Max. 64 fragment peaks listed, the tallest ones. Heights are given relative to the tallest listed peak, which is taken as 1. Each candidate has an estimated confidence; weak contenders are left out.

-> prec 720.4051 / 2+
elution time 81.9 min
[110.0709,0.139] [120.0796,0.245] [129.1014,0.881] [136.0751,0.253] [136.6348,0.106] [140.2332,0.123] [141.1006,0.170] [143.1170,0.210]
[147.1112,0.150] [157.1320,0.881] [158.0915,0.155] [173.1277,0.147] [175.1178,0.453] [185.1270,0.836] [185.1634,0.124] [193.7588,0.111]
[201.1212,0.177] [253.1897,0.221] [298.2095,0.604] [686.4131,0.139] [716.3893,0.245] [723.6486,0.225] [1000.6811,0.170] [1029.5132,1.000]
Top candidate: AIILPTDADELLR
Estimated confidence: highly likely
Chemical formula: C64H110N16O21 | Calculated mass: 1438.8031 Da | Precursor mass error: -5.2 ppm | Matched intensity: 54% | Backbone bonds with an ion: 5 of 12 | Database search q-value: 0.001 | Species: Streptomyces coelicolor | Stretches of unproven order: A1-I2, P5-D7, A8-L12
Matched peaks: 157.13 a2, 158.09 y1-NH3, 175.12 y1, 185.13 b2, 298.21 b3, 716.39 y6, 1029.51 y9

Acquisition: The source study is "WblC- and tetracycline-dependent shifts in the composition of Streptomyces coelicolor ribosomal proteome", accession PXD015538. Species of origin: Streptomyces coelicolor A3(2). Experimental condition: strain: A3(2); material: 70S ribosome fraction; genotype: wild type; treatment: untreated. The sample was digested using trypsin. Which instrument and fragmentation? Q Exactive and HCD.